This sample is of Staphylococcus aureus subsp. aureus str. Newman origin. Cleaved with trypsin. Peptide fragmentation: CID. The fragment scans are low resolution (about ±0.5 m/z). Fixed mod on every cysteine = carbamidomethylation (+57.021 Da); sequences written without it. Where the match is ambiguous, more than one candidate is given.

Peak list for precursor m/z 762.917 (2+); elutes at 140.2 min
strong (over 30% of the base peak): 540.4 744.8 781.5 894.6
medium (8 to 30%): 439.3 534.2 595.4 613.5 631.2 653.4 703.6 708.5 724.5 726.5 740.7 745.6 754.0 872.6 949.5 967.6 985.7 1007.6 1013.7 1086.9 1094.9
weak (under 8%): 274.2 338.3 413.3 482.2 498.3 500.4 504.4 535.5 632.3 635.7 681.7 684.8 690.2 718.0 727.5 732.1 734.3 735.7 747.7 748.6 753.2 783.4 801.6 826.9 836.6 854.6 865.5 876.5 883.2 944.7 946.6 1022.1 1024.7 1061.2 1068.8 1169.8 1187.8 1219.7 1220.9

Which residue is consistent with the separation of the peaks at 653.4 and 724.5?
The peaks are 71.1 apart, matching alanine (A) with residue mass 71.0.

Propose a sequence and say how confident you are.
DTTLSILGALTTYR
ID confidence: firm

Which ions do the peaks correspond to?
781.5 (y7), 540.4 (y4), 894.6 (y8), 985.7 (b10), 724.5 (y6), 653.4 (y5), 1094.9 (y10), 439.3 (y3), 726.5 (b7-18), 595.4 (y11-18(2+)), 613.5 (b6-18), 872.6 (b9), 967.6 (b10-18), 1007.6 (y9), 754.0 (precursor-18(2+)), 801.6 (b8), 1068.8 (b11-18), 338.3 (y2), 854.6 (b9-18), 413.3 (b4-18), 1169.8 (b12-18), 727.5 (b7-18 13C), 783.4 (b8-18), 1187.8 (b12), 504.4 (y9(2+)), 500.4 (b5-18)

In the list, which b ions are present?
b8, b9, b10 and b12.